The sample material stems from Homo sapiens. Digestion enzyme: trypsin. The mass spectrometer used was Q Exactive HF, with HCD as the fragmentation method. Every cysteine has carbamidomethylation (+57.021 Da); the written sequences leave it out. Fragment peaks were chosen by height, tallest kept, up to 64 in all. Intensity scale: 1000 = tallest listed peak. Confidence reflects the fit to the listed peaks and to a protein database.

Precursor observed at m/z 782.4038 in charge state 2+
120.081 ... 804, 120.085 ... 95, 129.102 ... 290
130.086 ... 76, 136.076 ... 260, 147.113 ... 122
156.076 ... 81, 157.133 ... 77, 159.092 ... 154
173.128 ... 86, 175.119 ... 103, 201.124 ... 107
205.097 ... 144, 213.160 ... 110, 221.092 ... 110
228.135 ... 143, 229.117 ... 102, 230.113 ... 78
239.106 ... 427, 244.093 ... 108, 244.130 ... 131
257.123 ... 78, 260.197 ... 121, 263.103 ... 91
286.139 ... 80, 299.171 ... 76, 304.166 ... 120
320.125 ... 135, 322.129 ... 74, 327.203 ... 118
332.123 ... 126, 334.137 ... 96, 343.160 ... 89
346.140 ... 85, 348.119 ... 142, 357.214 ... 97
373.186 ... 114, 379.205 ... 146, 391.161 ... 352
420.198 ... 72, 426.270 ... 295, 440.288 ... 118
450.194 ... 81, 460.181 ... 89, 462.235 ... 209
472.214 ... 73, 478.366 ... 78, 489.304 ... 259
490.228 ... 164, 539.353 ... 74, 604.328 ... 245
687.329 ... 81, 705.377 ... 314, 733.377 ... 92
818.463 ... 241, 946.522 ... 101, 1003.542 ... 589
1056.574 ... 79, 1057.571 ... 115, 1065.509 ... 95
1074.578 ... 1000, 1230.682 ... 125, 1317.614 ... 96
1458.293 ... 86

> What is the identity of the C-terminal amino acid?
Lysine (K)

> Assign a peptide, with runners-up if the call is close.
ADFGVAGQLTDTQIK
Conf.: 0.99

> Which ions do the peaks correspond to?
1074.578 → y(10)
120.081 → imm(F)
1003.542 → y(9)
391.161 → b(4)
705.377 → y(6)
129.102 → y(1)-H2O
489.304 → y(4)
604.328 → y(5)
818.463 → y(7)
462.235 → a(5)
490.228 → b(5)
205.097 → int(FG)
228.135 → int(GVA)
320.125 → int(DFG)
1230.682 → y(12)
147.113 → y(1)
260.197 → y(2)
304.166 → int(FGV)
946.522 → y(8)
334.137 → b(3)
263.103 → int(DF)
1056.574 → y(10)-H2O
230.113 → int(TQ)
257.123 → int(AGQ)
299.171 → int(GQL)
130.086 → y(1)-NH3
472.214 → b(5)-H2O

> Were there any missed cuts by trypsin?
No.

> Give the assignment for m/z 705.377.
m/z 705.377: y(6), the last 6 residues (TDTQIK), charge 1+.

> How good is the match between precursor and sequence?
The calculated m/z is 782.4043, so the error is -0.6 ppm.